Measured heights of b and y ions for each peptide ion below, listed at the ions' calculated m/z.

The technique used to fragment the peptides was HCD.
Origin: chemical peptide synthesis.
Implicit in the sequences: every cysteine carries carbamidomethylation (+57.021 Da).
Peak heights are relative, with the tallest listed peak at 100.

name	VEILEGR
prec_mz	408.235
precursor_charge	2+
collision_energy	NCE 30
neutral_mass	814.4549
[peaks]
175.119|6 = y1;
229.118|48 = b2;
232.140|24 = y2;
237.637|2 = y4²⁺;
294.179|2 = y5²⁺;
342.202|3 = b3;
361.183|19 = y3;
474.267|49 = y4;
587.351|100 = y5;
716.394|40 = y6
$$$$

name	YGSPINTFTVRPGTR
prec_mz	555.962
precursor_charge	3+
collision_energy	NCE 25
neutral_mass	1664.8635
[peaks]
175.119|1 = y1;
221.092|22 = b2;
293.675|1 = y5²⁺;
308.124|16 = b3;
393.733|2 = y7²⁺;
430.241|1 = y4;
467.267|3 = y8²⁺;
517.791|5 = y9²⁺;
574.812|27 = y10²⁺;
631.354|17 = y11²⁺;
667.349|1 = b12²⁺;
679.881|100 = y12²⁺;
723.397|31 = y13²⁺;
751.907|48 = y14²⁺
$$$$

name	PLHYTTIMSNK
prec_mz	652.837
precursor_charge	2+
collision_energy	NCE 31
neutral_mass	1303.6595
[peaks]
147.113|13 = y1;
211.144|5 = b2;
261.156|11 = y2;
348.203|33 = b3;
479.228|14 = y4;
511.266|6 = b4;
547.769|100 = y9²⁺;
592.312|6 = y5;
604.311|12 = y10²⁺;
612.314|4 = b5;
693.360|10 = y6;
713.362|6 = b6;
794.408|31 = y7;
826.446|6 = b7;
957.471|60 = y8;
957.486|60 = b8;
1044.518|4 = b9;
1094.530|22 = y9;
1158.561|1 = b10;
1207.614|3 = y10
$$$$

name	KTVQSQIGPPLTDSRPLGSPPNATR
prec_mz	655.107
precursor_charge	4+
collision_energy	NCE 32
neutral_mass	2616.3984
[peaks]
175.119|3 = y1;
229.142|1 = b4²⁺;
230.150|1 = b2;
279.653|1 = y5²⁺;
328.180|4 = y6²⁺;
329.218|1 = b3;
336.687|3 = b6²⁺;
347.204|1 = y3;
393.229|1 = b7²⁺;
421.740|3 = b8²⁺;
457.277|3 = b4;
461.247|1 = y4;
470.267|2 = b9²⁺;
505.275|1 = y10²⁺;
518.793|1 = b10²⁺;
544.309|2 = b5;
558.299|3 = y5;
560.301|6 = y16³⁺;
583.325|1 = y11²⁺;
592.651|43 = y17³⁺;
626.841|32 = y12²⁺;
655.352|14 = y6;
672.367|18 = b6;
684.355|7 = y13²⁺;
734.879|28 = y14²⁺;
742.384|1 = y7;
785.452|5 = b7;
791.421|14 = y15²⁺;
799.406|1 = y8;
839.947|100 = y16²⁺;
842.473|25 = b8;
888.474|25 = y17²⁺;
916.984|20 = y18²⁺;
973.526|3 = y19²⁺;
982.034|1 = b19²⁺;
1009.543|4 = y10
$$$$

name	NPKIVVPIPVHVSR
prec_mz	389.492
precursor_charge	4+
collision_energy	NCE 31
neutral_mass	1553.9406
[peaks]
175.119|6 = y1;
212.103|3 = b2;
232.138|1 = y6³⁺;
249.643|38 = y4²⁺;
262.151|6 = y2;
276.679|2 = b5²⁺;
299.177|8 = y5²⁺;
302.184|8 = y8³⁺;
326.213|1 = b6²⁺;
340.198|12 = b3;
347.703|84 = y6²⁺;
361.219|18 = y3;
374.739|1 = b7²⁺;
404.245|7 = y7²⁺;
452.772|3 = y8²⁺;
453.282|29 = b4;
498.278|41 = y4;
552.350|58 = b5;
597.347|12 = y5;
651.419|7 = b6;
694.399|100 = y6;
807.484|2 = y7;
904.536|1 = y8
$$$$

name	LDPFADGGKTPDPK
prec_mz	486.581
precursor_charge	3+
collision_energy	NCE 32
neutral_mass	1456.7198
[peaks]
147.113|10 = y1;
229.118|14 = b2;
244.166|100 = y2;
456.245|5 = y4;
457.733|1 = y9²⁺;
493.251|2 = y10²⁺;
544.277|1 = b5;
557.293|4 = y5;
566.785|4 = y11²⁺;
615.312|10 = y12²⁺;
672.825|1 = y13²⁺;
799.431|5 = y8;
914.458|6 = y9;
985.495|9 = y10;
1132.563|3 = y11
$$$$

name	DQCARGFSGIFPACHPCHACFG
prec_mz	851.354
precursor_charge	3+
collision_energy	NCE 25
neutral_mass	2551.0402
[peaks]
223.108|16 = y2;
244.093|18 = b2;
383.138|40 = y3;
490.206|12 = b9²⁺;
546.748|31 = b10²⁺;
657.252|100 = y11²⁺;
704.327|13 = b13²⁺;
730.786|46 = y12²⁺;
848.318|49 = y7;
852.872|26 = b15²⁺;
979.405|35 = b9;
1049.943|34 = b18²⁺;
1085.462|38 = b19²⁺;
1092.489|54 = b10;
1239.557|47 = b11;
1313.497|30 = y11
$$$$

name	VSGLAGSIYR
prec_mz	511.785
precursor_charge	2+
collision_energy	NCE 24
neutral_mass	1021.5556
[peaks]
175.119|3 = y1;
187.108|33 = b2;
244.129|19 = b3;
333.682|1 = y6²⁺;
338.182|4 = y2;
357.213|16 = b4;
390.224|3 = y7²⁺;
418.735|5 = y8²⁺;
428.250|14 = b5;
451.266|4 = y3;
462.251|8 = y9²⁺;
485.272|2 = b6;
538.298|8 = y4;
572.304|1 = b7;
595.320|75 = y5;
666.357|100 = y6;
685.388|1 = b8;
779.441|8 = y7;
836.462|61 = y8;
848.451|1 = b9;
923.495|37 = y9
$$$$

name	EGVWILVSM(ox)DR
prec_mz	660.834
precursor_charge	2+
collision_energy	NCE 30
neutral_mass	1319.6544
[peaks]
175.119|6 = y1;
187.071|16 = b2;
286.140|19 = b3;
290.146|2 = y2;
437.181|6 = y3;
472.219|22 = b4;
518.268|3 = y8²⁺;
524.213|37 = y4;
585.303|15 = b5;
623.282|48 = y5;
698.387|5 = b6;
736.366|100 = y6;
797.456|1 = b7;
849.450|46 = y7;
1035.529|32 = y8
$$$$

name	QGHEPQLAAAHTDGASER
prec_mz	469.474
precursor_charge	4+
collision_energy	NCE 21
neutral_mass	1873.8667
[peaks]
175.119|7 = y1;
275.124|8 = b5²⁺;
339.154|21 = b6²⁺;
362.504|4 = y11³⁺;
391.194|4 = y3;
395.696|15 = b7²⁺;
400.199|3 = y12³⁺;
431.214|6 = b8²⁺;
436.696|8 = y8²⁺;
472.215|10 = y9²⁺;
475.236|16 = y14³⁺;
507.734|49 = y10²⁺;
519.252|6 = y5;
543.252|100 = y11²⁺;
549.242|9 = b5;
599.794|50 = y12²⁺;
621.305|5 = b12²⁺;
634.279|8 = y6;
663.823|4 = y13²⁺;
677.300|13 = b6;
735.327|6 = y7
$$$$

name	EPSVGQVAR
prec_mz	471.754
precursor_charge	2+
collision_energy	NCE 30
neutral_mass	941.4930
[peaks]
175.119|19 = y1;
227.103|11 = b2;
246.156|11 = y2;
314.135|3 = b3;
345.224|12 = y3;
407.233|4 = y8²⁺;
473.283|5 = y4;
530.305|100 = y5;
629.373|13 = y6;
716.405|31 = y7
$$$$

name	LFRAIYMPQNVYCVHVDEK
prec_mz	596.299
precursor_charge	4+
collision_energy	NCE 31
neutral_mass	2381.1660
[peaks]
147.113|13 = y1;
276.155|30 = y2;
314.158|1 = y5²⁺;
382.726|3 = b6²⁺;
391.182|14 = y3;
417.261|4 = b3;
443.708|3 = y7²⁺;
448.247|1 = b7²⁺;
488.298|5 = b4;
490.251|10 = y4;
496.570|37 = y12³⁺;
525.240|14 = y8²⁺;
540.250|1 = y13³⁺;
574.774|6 = y9²⁺;
601.382|25 = b5;
627.310|22 = y5;
631.795|13 = y10²⁺;
632.299|6 = y15³⁺;
695.825|6 = y11²⁺;
726.378|11 = y6;
744.351|43 = y12²⁺;
764.445|100 = b6;
886.409|18 = y7;
895.486|80 = b7;
1049.472|29 = y8;
1120.597|1 = b9;
1148.541|5 = y9;
1262.583|14 = y10
$$$$

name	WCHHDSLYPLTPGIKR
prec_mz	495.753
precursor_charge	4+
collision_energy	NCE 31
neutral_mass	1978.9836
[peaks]
175.119|9 = y1;
237.163|1 = y4²⁺;
285.690|50 = y5²⁺;
294.524|4 = y8³⁺;
303.214|4 = y2;
336.214|6 = y6²⁺;
347.117|2 = b2;
348.878|1 = y9³⁺;
368.635|2 = b5²⁺;
412.151|7 = b6²⁺;
416.298|4 = y3;
441.282|15 = y8²⁺;
468.693|13 = b7²⁺;
473.319|24 = y4;
484.176|2 = b3;
503.231|1 = b12³⁺;
522.814|4 = y9²⁺;
550.224|49 = b8²⁺;
570.372|100 = y5;
598.751|17 = b9²⁺;
621.235|1 = b4;
655.293|3 = b10²⁺;
671.420|18 = y6;
736.262|2 = b5;
784.504|6 = y7;
823.294|3 = b6;
881.557|7 = y8;
936.378|9 = b7;
1099.441|14 = b8
$$$$

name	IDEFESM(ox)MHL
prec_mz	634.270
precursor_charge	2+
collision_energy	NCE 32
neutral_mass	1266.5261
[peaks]
132.102|1 = y1;
229.118|100 = b2;
269.161|52 = y2;
358.161|40 = b3;
400.201|21 = y3;
455.694|4 = y7²⁺;
505.229|4 = b4;
547.237|13 = y4;
634.269|59 = y5;
634.272|59 = b5;
763.311|45 = y6;
910.380|43 = y7;
1039.422|26 = y8;
1136.439|6 = b9;
1154.449|42 = y9
$$$$